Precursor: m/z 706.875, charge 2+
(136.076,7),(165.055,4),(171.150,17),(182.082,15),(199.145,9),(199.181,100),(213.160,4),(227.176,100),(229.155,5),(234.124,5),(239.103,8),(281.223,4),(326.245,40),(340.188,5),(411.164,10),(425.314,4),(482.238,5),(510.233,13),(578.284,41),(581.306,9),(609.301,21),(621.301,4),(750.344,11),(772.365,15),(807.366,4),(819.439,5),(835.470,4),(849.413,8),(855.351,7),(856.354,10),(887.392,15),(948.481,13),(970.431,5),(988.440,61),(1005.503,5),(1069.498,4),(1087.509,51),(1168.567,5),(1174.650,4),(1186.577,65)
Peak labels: y1+ at 182.082, y2+ at 239.103, y5+ at 578.284, y7+ at 772.365, y8+ at 887.392, y9+ at 988.440, y10+ at 1087.509, y11+ at 1186.577, b2+ at 227.176, b3+ at 326.245, b4+ at 425.314, b8+ at 835.470, b11+ at 1174.650, y9-H2O+ at 970.431, y10-H2O+ at 1069.498, y11-H2O+ at 1168.567, a2+ at 199.181, VV-CO internal at 171.150, VV internal at 199.145, IV internal at 213.160, PLE internal at 340.188, TDGH internal at 411.164, immonium Y at 136.076
Proposed peptide: LIVVTDGHPLEGY (confident, 99%)
Calculated mass: 1411.7347 Da; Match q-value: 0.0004; Source protein: Collagen alpha-1(VI) chain (COL6A1, P12109); Species: Homo sapiens; Residues the ladder does not order: G7-H8, P9-E11

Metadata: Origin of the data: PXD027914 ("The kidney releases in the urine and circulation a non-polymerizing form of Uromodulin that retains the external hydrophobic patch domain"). The analysed material came from Homo sapiens. Conditions of this sample: method: Orbitrap Fusion Lumos, chymotrypsin digest, EThcD. The peptides result from digestion with chymotrypsin. Fragmentation technique: HCD.